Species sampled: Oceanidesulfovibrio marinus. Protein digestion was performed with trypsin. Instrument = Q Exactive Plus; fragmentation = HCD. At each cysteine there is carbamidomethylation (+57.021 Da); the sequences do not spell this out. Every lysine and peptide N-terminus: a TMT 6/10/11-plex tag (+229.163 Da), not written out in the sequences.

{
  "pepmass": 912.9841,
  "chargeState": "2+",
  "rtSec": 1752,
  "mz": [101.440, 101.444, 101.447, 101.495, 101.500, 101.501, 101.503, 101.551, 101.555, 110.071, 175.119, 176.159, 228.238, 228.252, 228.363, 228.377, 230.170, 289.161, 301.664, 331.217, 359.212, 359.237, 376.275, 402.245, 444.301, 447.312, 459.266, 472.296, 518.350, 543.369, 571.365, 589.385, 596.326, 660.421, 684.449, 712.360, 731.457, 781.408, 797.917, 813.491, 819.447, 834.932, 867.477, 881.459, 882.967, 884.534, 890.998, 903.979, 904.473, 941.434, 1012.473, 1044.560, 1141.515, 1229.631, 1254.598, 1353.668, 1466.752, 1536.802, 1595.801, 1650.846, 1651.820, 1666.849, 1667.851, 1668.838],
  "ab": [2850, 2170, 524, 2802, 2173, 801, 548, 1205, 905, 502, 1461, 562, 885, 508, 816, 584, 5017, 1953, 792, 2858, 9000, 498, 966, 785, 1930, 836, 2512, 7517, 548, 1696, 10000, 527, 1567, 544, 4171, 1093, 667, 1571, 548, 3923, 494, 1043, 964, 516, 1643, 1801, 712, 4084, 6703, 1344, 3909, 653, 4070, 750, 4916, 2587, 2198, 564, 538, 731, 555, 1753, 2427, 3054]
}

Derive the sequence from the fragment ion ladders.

With a charge of 2+, the precursor at m/z 912.9841 amounts to 1823.954 Da as a neutral molecule.

y series read C-terminus first; origin at water plus a proton (19.018):
y1 175.119: +156.101 = R
y? 289.161: +114.042 = a gap consistent with N, or G + G
y? 402.245: +113.084 = L/I
y? 459.266: +57.021 = G
y? 596.326: +137.060 = H
y? 781.408: +185.082 = maybe A + N, or G + Q; order not shown
y? 941.434: +160.026 = C(+57.02)
y? 1012.473: +71.039 = A
y? 1141.515: +129.042 = E
y? 1254.598: +113.083 = L/I
y? 1353.668: +99.070 = V
y? 1466.752: +113.084 = L/I
MH+ minus the last y ion: 358.21 = E with the terminal +229.16

The b series goes from the N-terminus, and its starting value is a proton (1.007):
b1 359.212: +358.205 = E with the terminal +229.16
b2 472.296: +113.084 = L/I
b3 571.365: +99.069 = V
b4 684.449: +113.084 = L/I
b5 813.491: +129.042 = E
b6 884.534: +71.043 = A
b7 1044.560: +160.026 = C(+57.02)
b9 1229.631: +185.071 = maybe A + N, or G + Q; order not shown
b? 1536.802: +307.171 = a gap of unknown composition
b? 1650.846: +114.044 = a gap consistent with N, or G + G
MH+ less water exceeds the last b ion by 156.10, corresponding to R

Sequence with mass gaps: ELVLEAC<185.071>HGL<114.044>R. Each L may be isoleucine.

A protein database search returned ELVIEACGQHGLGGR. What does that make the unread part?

Gap 185.071 -> GQ (185.080)
Gap 114.044 -> GG (114.043)
The whole peptide comes to 1823.952 Da, against 1823.954 measured.

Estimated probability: 99%
Matched peaks: 110.07 = imm. H, 175.12 = y1, 230.17 = cleaved tag, 289.16 = y3, 331.22 = a1, 359.21 = b1, 402.25 = y4, 444.30 = a2, 459.27 = y5, 472.30 = b2, 543.37 = a3, 571.37 = b3, 596.33 = y6, 684.45 = b4, 712.36 = b11^2, 781.41 = y8, 813.49 = b5, 884.53 = b6, 903.98 = parent-H2O^2, 904.47 = parent-NH3^2, 941.43 = y9, 1012.47 = y10, 1044.56 = b7, 1141.52 = y11, 1229.63 = b9, 1254.60 = y12, 1353.67 = y13, 1466.75 = y14, 1536.80 = b12, 1650.85 = b14